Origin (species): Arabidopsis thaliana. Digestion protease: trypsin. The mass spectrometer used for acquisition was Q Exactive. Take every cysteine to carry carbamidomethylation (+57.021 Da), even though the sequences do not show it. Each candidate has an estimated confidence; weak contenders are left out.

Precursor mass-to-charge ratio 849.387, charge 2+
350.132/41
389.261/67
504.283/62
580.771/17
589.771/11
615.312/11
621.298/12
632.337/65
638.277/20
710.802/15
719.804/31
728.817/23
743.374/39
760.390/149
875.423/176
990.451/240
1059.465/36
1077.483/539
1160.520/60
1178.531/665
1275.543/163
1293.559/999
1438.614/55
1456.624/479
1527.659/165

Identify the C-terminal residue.
Arginine, i.e. R.

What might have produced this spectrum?
1) GLAYDTSDDQQDITR, 99%

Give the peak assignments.
504.283 = y4, 632.337 = y5, 760.390 = y6, 875.423 = y7, 990.451 = y8, 1077.483 = y9, 1178.531 = y10, 589.771 = y10(2+), 1293.559 = y11, 1456.624 = y12, 728.817 = y12(2+), 1527.659 = y13, 615.312 = y5-NH3, 743.374 = y6-NH3, 1059.465 = y9-H2O, 1160.520 = y10-H2O, 1275.543 = y11-H2O, 638.277 = y11-H2O(2+), 1438.614 = y12-H2O, 719.804 = y12-H2O(2+)

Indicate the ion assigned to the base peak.
That's y11 at m/z 1293.559, in other words the last 11 residues (DTSDDQQDITR), charge 1+.

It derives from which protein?
Ribulose bisphosphate carboxylase/oxygenase activase, chloroplastic (RCA, P10896), residues 73 to 87 (not unique: other genes encoding it, 1).

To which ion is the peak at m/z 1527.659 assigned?
The signal at m/z 1527.659 is annotated y13: the last 13 residues (AYDTSDDQQDITR), charge 1+.

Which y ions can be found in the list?
y4, y5, y6, y7, y8, y9, y10, y11, y12 and y13.